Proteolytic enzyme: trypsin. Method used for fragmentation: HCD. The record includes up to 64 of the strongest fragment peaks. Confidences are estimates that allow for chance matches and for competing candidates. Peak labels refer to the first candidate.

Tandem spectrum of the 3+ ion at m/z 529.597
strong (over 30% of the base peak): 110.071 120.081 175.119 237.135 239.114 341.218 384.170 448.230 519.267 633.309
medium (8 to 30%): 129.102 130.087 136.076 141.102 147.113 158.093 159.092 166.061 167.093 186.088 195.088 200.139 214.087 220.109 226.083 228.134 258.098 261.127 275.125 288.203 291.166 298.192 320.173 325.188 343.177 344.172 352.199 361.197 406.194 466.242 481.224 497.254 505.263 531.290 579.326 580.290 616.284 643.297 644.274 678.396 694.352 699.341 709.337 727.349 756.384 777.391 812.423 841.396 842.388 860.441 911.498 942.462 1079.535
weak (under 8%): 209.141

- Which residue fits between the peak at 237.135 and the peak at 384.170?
  Gap 147.035: methionine (M) with oxidation, residue mass 147.035.

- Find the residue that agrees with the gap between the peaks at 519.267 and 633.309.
  Subtraction gives 114.042, which matches the residue mass of asparagine (N) (114.043).

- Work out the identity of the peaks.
  175.119 = y1 | 361.197 = y2 | 448.230 = y3 | 519.267 = y4 | 633.309 = y5 | 860.441 = y7 | 237.135 = b2 | 384.170 = b3 | 497.254 = b4 | 727.349 = b6 | 158.093 = y1-NH3 | 344.172 = y2-NH3 | 616.284 = y5-NH3 | 320.173 = b3-CH4SO | 580.290 = b5-H2O | 709.337 = b6-H2O | 777.391 = b7-CH4SO | 209.141 = a2 | 186.088 = internal-NA | 200.139 = internal-NI-CO | 228.134 = internal-NI | 261.127 = internal-M[Oxidation]I | 110.071 = imm H | 159.092 = imm W

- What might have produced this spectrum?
  VHM[Oxidation]ITENINASWR - secure

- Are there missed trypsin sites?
  None present.